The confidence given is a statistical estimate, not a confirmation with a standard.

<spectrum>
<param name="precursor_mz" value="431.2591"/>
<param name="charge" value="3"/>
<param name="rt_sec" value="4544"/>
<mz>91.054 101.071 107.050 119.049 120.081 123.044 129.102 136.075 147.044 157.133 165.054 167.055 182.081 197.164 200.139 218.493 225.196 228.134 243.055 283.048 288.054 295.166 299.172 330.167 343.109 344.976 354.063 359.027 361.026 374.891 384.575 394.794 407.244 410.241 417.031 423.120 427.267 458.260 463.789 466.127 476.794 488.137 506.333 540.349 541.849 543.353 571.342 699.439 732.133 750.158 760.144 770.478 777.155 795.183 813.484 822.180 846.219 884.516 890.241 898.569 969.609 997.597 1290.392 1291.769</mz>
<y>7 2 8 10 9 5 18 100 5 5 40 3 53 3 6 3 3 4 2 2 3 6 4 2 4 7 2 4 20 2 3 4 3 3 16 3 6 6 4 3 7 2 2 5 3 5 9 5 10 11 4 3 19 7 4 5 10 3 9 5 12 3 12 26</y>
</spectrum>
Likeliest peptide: KSEILKNLALY (99%)
Elemental formula: C60H102N14O17; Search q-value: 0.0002; Protein: Nck-associated protein 1 (NCKAP1, Q9Y2A7); Neutral mass: 1290.755 Da; Order not shown by the fragments: K1-I4
Ion assignments:
136.08	Y immonium
182.08	y1
295.17	y2
299.17	internal NLA
330.17	internal SEI
407.24	b7++
427.27	internal KNLA
458.26	b4
463.79	b8++
571.34	b5
699.44	b6
813.48	b7
969.61	a9
997.60	b9

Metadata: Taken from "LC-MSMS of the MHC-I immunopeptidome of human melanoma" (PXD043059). The sample material stems from Homo sapiens. Conditions of this sample: extract: MHC class I immunoprecipitated peptides. The experiment did not involve protease digestion of the sample. These spectra were measured on orbitrap.